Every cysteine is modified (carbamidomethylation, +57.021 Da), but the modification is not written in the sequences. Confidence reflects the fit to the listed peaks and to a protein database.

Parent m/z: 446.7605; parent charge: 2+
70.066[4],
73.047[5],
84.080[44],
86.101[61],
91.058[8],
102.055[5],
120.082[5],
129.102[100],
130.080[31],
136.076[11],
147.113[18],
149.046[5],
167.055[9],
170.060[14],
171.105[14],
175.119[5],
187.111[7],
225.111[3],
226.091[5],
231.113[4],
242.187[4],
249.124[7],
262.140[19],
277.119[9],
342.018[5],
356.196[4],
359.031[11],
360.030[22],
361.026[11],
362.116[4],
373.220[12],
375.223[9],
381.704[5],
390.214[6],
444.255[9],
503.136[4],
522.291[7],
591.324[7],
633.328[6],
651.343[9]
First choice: LKEFLDK (confidence 0.99)
Modified residues: none | Monoisotopic mass: 891.5066 Da | Precursor error: -0.1 ppm | Explained intensity: 45% | Bonds covered: 6 of 6 | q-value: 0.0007 | Residues the ladder does not order: none
Identified fragments:
70.066[4] [?],
73.047[5] [?],
84.080[44] [immonium K-NH3],
86.101[61] [?],
91.058[8] [?],
102.055[5] [immonium E],
120.082[5] [immonium F],
129.102[100] [y1-H2O],
130.080[31] [?],
136.076[11] [?],
147.113[18] [y1],
149.046[5] [?],
167.055[9] [?],
170.060[14] [?],
171.105[14] [?],
175.119[5] [?],
187.111[7] [?],
225.111[3] [?],
226.091[5] [?],
231.113[4] [?],
242.187[4] [b2],
249.124[7] [?],
262.140[19] [y2],
277.119[9] [?],
342.018[5] [?],
356.196[4] [?],
359.031[11] [?],
360.030[22] [?],
361.026[11] [?],
362.116[4] [?],
373.220[12] [?],
375.223[9] [y3],
381.704[5] [y6-NH3++],
390.214[6] [y6++],
444.255[9] [?],
503.136[4] [?],
522.291[7] [y4],
591.324[7] [?],
633.328[6] [y5-H2O],
651.343[9] [y5]

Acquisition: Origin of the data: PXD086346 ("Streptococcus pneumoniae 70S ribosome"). The sample analysed here came from Streptococcus pneumoniae TIGR4. The proteins were cleaved with trypsin. The instrument used was Q Exactive HF.